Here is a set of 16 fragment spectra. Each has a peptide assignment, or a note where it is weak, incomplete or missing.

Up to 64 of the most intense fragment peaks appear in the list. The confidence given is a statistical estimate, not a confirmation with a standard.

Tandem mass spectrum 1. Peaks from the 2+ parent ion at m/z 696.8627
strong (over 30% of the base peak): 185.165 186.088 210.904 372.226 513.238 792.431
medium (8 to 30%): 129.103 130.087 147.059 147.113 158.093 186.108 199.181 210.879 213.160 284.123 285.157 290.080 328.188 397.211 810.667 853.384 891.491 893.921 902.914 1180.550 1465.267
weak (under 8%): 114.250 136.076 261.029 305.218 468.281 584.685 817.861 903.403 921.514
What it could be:
1. LVDC[+71.0371]VGYTVPGAK: high
Protein match: Stage IV sporulation protein A (spoIVA, P35149)
Fragment ions:
y1-H2O+ 129.103
y1-NH3+ 130.087
Y immonium 136.076
y1+ 147.113
a2+ 185.165
b2+ 213.160
int(DC[+71.0371]) 290.080
b3+ 328.188
y4+ 372.226
y8+ 792.431
y9+ 891.491

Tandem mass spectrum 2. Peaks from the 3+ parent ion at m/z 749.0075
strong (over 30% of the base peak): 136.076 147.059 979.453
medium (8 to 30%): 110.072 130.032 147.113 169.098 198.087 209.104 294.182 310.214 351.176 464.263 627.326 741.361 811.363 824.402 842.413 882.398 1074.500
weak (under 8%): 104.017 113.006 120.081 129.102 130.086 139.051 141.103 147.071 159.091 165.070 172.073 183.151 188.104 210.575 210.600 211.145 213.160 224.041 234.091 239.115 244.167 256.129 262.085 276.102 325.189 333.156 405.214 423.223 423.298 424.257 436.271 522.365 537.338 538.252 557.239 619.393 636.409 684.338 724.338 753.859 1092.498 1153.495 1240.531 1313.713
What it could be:
1. HAAALYGGTYSC[+71.0371]PASWDEFK: high
Protein match: 2-succinyl-5-enolpyruvyl-6-hydroxy-3-cyclohexene-1-carboxylate synthase (menD, P23970)
Fragment ions:
H immonium 110.072
F immonium 120.081
y1-H2O+ 129.102
y1-NH3+ 130.086
Y immonium 136.076
int(PA-CO) 141.103
y1+ 147.113
W immonium 159.091
int(PA) 169.098
b2+ 209.104
int(SC[+71.0371]-CO) 234.091
int(PAS) 256.129
int(SC[+71.0371]) 262.085
y2+ 294.182
b4+ 351.176
y3-H2O+ 405.214
y3+ 423.223
b5+ 464.263
y4+ 538.252
int(PASWD) 557.239
b6+ 627.326
b7+ 684.338
y5+ 724.338
b8+ 741.361
y6+ 811.363
b9-H2O+ 824.402
b9+ 842.413
y7+ 882.398
y8+ 979.453
b11-H2O+ 1074.500
b11+ 1092.498
y9+ 1153.495
y10+ 1240.531

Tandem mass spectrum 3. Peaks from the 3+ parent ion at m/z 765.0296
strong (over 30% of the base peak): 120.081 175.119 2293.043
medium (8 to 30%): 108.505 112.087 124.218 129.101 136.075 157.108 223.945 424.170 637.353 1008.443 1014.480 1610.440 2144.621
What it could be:
1. RYGFIYVDRDNEGNGTFNR: low
Fragment ions:
R-NH3 immonium 112.087
F immonium 120.081
Y immonium 136.075
y1-H2O+ 157.108
y1+ 175.119
b5+ 637.353
y9+ 1008.443

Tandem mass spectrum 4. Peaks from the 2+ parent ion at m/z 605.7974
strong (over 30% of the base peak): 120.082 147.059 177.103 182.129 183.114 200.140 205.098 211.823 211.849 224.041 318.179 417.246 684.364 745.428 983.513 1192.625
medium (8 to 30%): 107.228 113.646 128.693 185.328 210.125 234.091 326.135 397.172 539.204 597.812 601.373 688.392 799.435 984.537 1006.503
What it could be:
1. GFSC[+71.0371]GSAIVGGGK: high
Fragment ions:
F immonium 120.082
a2+ 177.103
b2+ 205.098
y4+ 318.179
y5+ 417.246
y7+ 601.373
y8+ 688.392
y9+ 745.428
y11+ 1006.503

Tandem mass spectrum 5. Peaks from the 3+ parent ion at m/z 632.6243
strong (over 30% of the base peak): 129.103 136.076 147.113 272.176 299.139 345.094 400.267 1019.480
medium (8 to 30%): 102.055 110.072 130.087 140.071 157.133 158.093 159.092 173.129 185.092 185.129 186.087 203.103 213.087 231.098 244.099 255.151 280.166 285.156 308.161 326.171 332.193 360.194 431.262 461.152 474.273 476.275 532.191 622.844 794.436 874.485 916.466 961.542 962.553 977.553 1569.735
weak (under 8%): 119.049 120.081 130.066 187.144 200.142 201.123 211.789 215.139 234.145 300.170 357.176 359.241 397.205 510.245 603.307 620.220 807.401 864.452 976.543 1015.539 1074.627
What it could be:
1. YYGGC[+71.0371]EHVDVVEDIAR: high
Protein match: Serine hydroxymethyltransferase (glyA, P39148)
Fragment ions:
E immonium 102.055
H immonium 110.072
Y immonium 136.076
y1-NH3+ 158.093
a2+ 299.139
y3+ 359.241
y4+ 474.273
y5+ 603.307
y8+ 916.466
y9+ 1015.539
y14+ 1569.735

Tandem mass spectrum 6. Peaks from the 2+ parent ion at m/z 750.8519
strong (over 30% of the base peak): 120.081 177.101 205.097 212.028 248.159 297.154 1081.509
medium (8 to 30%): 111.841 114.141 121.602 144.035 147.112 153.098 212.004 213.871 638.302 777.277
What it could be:
1. GFTNPAQFTSSDTK: high
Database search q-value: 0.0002; Protein match: Uncharacterized protein YebA (yebA, P94476); Order taken from the database: G1-F2, T3-N4, P5-F8, T9-D12
Fragment ions:
F immonium 120.081
y1+ 147.112
a2+ 177.101
b2+ 205.097
y2+ 248.159
int(PAQ) 297.154
y6+ 638.302
y10+ 1081.509

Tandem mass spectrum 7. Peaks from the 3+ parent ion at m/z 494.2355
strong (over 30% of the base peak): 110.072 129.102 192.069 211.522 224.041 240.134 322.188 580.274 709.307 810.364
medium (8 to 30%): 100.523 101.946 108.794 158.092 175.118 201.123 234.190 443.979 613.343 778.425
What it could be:
1. EKGDQITEEEFR: high
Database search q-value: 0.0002; Protein match: Cyclic-di-AMP phosphodiesterase PgpH (pgpH, P46344); Order taken from the database: E1-I6, T7-E8
Fragment ions:
y1-NH3+ 158.092
y1+ 175.118
b2-H2O+ 240.134
y2+ 322.188
y4+ 580.274
y6+ 810.364

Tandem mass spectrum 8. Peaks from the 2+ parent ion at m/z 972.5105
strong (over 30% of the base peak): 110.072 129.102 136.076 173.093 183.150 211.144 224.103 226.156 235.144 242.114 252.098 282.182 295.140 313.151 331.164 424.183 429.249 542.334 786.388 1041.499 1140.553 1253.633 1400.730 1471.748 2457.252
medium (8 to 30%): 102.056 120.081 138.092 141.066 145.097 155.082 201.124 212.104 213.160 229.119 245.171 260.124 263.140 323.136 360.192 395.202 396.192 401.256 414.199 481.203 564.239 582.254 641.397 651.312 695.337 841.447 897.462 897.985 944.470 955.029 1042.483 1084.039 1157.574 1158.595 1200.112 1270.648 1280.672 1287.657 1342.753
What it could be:
1. VYPLAFLVFENDFELK: high
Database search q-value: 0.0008; Protein match: Type II restriction enzyme BsuMI component YdiR (ydiR, O35025); Order taken from the database: V1-Y2, F9-K16
Fragment ions:
E immonium 102.056
F immonium 120.081
y1-H2O+ 129.102
Y immonium 136.076
a2+ 235.144
b2+ 263.140
int(PLA) 282.182
b3+ 360.192
int(PLAF) 429.249
int(PLAFL) 542.334
y14++ 841.447
y8+ 1041.499
y9+ 1140.553
y10+ 1253.633
y11+ 1400.730
y12+ 1471.748

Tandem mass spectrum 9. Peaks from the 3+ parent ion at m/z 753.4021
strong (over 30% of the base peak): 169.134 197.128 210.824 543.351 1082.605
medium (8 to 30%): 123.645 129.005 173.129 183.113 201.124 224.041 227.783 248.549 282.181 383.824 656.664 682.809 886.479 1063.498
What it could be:
1. VTVYDKDGNALPVDVEPSVIK: high
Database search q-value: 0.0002; Protein match: CdaA regulatory protein CdaR (cdaR, O34659); Order taken from the database: V1-T2, V3-A10, P12-V13, D14-E16, P17-K21
Fragment ions:
int(PV-CO) 169.134
a2+ 173.129
b2-H2O+ 183.113
int(PV) 197.128
b2+ 201.124
b3-H2O+ 282.181
y5+ 543.351
y8+ 886.479
b10+ 1063.498
y10+ 1082.605

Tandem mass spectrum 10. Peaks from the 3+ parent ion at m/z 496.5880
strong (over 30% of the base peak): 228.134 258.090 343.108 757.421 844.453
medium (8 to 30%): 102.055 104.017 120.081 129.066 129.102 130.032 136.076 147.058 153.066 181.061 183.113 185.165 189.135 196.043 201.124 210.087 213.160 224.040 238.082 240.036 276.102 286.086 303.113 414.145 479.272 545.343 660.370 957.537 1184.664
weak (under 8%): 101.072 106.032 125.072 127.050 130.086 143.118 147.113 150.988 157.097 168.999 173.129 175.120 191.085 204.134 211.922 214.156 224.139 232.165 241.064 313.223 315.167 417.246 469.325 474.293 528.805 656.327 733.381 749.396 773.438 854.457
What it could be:
1. EC[+71.0371]GAVISPEKIDR: high
Protein match: UDP-N-acetylmuramoyl-tripeptide--D-alanyl-D-alanine ligase (murF, A0AAP2PV51)
Fragment ions:
a1+ 102.055
y1+ 175.120
int(GAV) 228.134
a2+ 276.102
b2-H2O+ 286.086
int(C[+71.0371]GA) 303.113
b3-H2O+ 343.108
b4-H2O+ 414.145
y8++ 479.272
y9++ 528.805
y5+ 660.370
y6+ 757.421
y7+ 844.453
y8+ 957.537
y11+ 1184.664

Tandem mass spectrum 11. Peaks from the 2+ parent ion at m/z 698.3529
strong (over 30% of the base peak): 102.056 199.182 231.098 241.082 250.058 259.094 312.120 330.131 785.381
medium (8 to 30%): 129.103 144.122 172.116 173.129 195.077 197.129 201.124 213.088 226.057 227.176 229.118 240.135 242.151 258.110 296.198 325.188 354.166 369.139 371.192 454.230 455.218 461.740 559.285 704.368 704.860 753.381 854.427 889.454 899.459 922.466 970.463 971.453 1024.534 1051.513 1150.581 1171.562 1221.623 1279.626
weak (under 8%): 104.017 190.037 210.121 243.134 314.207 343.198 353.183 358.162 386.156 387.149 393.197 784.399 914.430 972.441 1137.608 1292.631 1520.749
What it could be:
1. EEIGLTTDQYVK: high
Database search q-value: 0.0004; Protein match: Holliday junction branch migration complex subunit RuvA (ruvA, O05392); Order taken from the database: G4-L5, T7-K12
Fragment ions:
a1+ 102.056
y1-H2O+ 129.103
a2+ 231.098
b2-H2O+ 241.082
b2+ 259.094
b3-H2O+ 354.166
y6+ 753.381
y7+ 854.427
y9+ 1024.534
y10+ 1137.608

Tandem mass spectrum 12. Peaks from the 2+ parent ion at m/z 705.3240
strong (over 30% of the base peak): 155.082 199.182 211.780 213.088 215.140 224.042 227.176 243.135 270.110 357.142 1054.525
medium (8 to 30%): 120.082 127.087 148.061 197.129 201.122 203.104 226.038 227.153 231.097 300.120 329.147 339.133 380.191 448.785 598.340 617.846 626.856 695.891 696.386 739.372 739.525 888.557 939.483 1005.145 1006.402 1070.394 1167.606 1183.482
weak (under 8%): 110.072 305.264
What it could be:
1. ILINDDHM(+15.99)FFE: high
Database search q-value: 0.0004; Protein match: 2',3'-cyclic-nucleotide 2'-phosphodiesterase (ymdB, O31775); Order taken from the database: N4-F10
Fragment ions:
H immonium 110.072
F immonium 120.082
y1+ 148.061
a2+ 199.182
b2+ 227.176
y8+ 1070.394
y9+ 1183.482

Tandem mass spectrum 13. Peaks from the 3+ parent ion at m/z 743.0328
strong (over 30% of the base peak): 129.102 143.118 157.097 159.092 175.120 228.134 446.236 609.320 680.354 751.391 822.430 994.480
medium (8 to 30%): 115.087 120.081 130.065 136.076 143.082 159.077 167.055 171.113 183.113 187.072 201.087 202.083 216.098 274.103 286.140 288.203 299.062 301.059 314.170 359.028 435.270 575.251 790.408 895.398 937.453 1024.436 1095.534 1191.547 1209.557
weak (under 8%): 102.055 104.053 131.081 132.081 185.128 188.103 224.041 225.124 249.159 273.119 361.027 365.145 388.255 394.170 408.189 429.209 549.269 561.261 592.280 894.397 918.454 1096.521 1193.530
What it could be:
1. GVASNYLAELNTGDAAAC[+71.0371]FIR: high
Protein match: Bifunctional cytochrome P450/NADPH--P450 reductase 2 (cypB, O08336)
Fragment ions:
E immonium 102.055
int(AA-CO) 115.087
F immonium 120.081
a2+ 129.102
int(AS-CO) 131.081
Y immonium 136.076
int(AA) 143.082
int(VA-CO) 143.118
b2+ 157.097
int(AS) 159.077
int(VA) 171.113
y1+ 175.120
int(LA) 185.128
int(DA) 187.072
int(NT-CO) 188.103
int(AE) 201.087
int(SN) 202.083
int(NT) 216.098
b3+ 228.134
int(ASN) 273.119
int(TGD) 274.103
y2+ 288.203
int(LAE) 314.170
int(SNY) 365.145
b5+ 429.209
y3+ 435.270
b6-NH3+ 575.251
b6+ 592.280
y4+ 609.320
y5+ 680.354
y6+ 751.391
y7+ 822.430
y8+ 937.453
y9+ 994.480
y10+ 1095.534
y11-H2O+ 1191.547
y11+ 1209.557

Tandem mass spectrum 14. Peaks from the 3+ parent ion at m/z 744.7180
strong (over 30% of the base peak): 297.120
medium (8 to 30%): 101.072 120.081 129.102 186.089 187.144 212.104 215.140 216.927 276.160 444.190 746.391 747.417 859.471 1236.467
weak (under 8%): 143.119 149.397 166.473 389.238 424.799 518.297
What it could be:
1. (-17.03)-QGQFQTLSTGLQTLVEEIEK: high
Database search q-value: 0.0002; Protein match: Coproporphyrinogen III oxidase (cgoX, P32397); Order taken from the database: Q1-Q3, Q5-T13, V15-E17, E19-K20
Fragment ions:
Q immonium 101.072
F immonium 120.081
y1-H2O+ 129.102
int(GQ) 186.089
int(TL-CO) 187.144
int(TL) 215.140
y2+ 276.160
b3+ 297.120
y3+ 389.238
b4+ 444.190
y6+ 746.391
y7+ 859.471

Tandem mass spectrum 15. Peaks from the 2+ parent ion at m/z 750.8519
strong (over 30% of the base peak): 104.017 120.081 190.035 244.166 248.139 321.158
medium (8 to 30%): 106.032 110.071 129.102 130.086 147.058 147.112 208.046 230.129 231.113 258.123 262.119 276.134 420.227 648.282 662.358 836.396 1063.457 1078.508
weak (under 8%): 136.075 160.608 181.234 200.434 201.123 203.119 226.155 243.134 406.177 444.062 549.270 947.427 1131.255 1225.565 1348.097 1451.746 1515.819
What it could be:
1. QFFNQC[+71.0371]LEVC[+71.0371]K: high
Protein match: Uncharacterized UDP-glucosyltransferase YojK (yojK, O31853)
Fragment ions:
F immonium 120.081
y1-H2O+ 129.102
y1-NH3+ 130.086
y1+ 147.112
int(LE) 243.134
a2+ 248.139
b2-H2O+ 258.123
int(FN) 262.119
b2+ 276.134
y2+ 321.158
b3-NH3+ 406.177
y3+ 420.227
y4+ 549.270
b5-NH3+ 648.282
y5+ 662.358
y6+ 836.396
y7-NH3+ 947.427
b8-H2O+ 1063.457
y8+ 1078.508
y9+ 1225.565

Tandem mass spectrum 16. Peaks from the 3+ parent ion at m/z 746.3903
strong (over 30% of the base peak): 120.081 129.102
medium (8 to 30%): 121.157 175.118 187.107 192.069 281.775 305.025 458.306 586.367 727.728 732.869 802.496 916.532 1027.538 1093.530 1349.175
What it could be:
1. EGFIRDVEFVEDSKQGIIR: high
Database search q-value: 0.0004; Protein match: Small ribosomal subunit protein uS8 (rpsH, P12879); Order taken from the database: E1-F9, V10-E11, D12-K14, G16-I18
Fragment ions:
F immonium 120.081
y1+ 175.118
y4+ 458.306
y5+ 586.367
y8+ 916.532
y9-H2O+ 1027.538
b9+ 1093.530

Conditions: This sample is of Bacillus subtilis subsp. subtilis str. 168 origin. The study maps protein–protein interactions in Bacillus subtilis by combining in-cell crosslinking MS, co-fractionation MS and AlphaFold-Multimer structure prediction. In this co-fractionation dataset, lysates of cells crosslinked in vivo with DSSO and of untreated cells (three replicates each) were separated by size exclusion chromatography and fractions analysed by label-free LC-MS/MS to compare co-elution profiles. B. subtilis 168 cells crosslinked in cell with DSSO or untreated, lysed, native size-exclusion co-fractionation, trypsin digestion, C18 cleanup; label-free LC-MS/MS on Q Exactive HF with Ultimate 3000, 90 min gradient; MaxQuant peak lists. Proteolysis: trypsin.